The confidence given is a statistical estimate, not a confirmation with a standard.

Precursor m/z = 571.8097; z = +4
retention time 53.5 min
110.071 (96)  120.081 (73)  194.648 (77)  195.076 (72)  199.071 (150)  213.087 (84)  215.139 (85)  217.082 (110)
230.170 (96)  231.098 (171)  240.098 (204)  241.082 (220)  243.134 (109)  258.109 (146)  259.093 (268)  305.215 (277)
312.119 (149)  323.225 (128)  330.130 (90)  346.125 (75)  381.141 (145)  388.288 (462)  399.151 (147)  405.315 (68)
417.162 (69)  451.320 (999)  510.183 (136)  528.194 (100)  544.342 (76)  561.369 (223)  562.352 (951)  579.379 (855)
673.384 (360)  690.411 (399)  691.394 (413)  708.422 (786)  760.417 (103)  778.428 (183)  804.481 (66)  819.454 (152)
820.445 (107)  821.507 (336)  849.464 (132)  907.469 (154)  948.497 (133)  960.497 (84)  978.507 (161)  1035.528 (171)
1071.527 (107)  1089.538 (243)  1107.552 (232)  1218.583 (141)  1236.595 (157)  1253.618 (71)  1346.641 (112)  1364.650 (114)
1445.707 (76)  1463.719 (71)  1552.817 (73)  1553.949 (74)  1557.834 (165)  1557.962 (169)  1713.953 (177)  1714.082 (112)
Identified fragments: 451.320 [y1 +K(tmtpro)] | 579.379 [y2 +Q] | 708.422 [y3 +E] | 821.507 [y4 +L] | 259.093 [b2 +EE] | 330.130 [b3 +A] | 417.162 [b4 +S] | 1107.552 [b7 +EEK(tmtpro)] | 1236.595 [b8 +E] | 1364.650 [b9 +Q] | 1463.719 [b10 +V] | 561.369 [y2-H2O] | 562.352 [y2-NH3] | 690.411 [y3-H2O] | 691.394 [y3-NH3] | 804.481 [y4-NH3] | 241.082 [b2-H2O] | 312.119 [b3-H2O] | 399.151 [b4-H2O] | 528.194 [b5-H2O] | 1089.538 [b7-H2O] | 1218.583 [b8-H2O] | 1346.641 [b9-H2O] | 1445.707 [b10-H2O] | 231.098 [a2] | 199.071 [SE-H2O internal] | 215.139 [LE-CO internal] | 217.082 [SE internal] | 240.098 [EQ-H2O internal] | 243.134 [LE internal] | 258.109 [EQ internal] | 346.125 [SEE internal] | 778.428 [SEEK(tmtpro) internal] | 819.454 [EK(tmtpro)EQ internal] | 305.215 [whole tag]
Top candidate: EEASEEK(tmtpro)EQVLEQK(tmtpro)
Confidence: 90%
Other contenders: EEASEK(tmtpro)EEQVLEQK(tmtpro) (prob. 10%)
Modified residues: a TMTpro tag on K7 and a TMTpro tag on K14 | Chemical formula: C85[13C]14H164N20[15N]4O36 | Monoisotopic mass: 2283.2091 Da | Precursor mass error: +0.3 ppm | Matched intensity: 70% | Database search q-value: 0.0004 | Residues whose order the peaks leave open: E5-K7

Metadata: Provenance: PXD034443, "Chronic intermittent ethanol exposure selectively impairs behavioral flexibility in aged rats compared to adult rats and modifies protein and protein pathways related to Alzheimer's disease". The sample was taken from Rattus norvegicus. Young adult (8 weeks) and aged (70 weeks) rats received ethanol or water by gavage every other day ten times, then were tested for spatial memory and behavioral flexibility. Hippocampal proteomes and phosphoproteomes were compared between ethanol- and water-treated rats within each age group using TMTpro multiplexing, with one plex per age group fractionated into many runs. Recorded for this sample: material: hippocampus; time: young adult (8 weeks old at start); tmt mix: ethanol gavage and water gavage rats; fraction: 6. Peptides were produced with trypsin as the protease. Analysis was carried out on Q Exactive HF.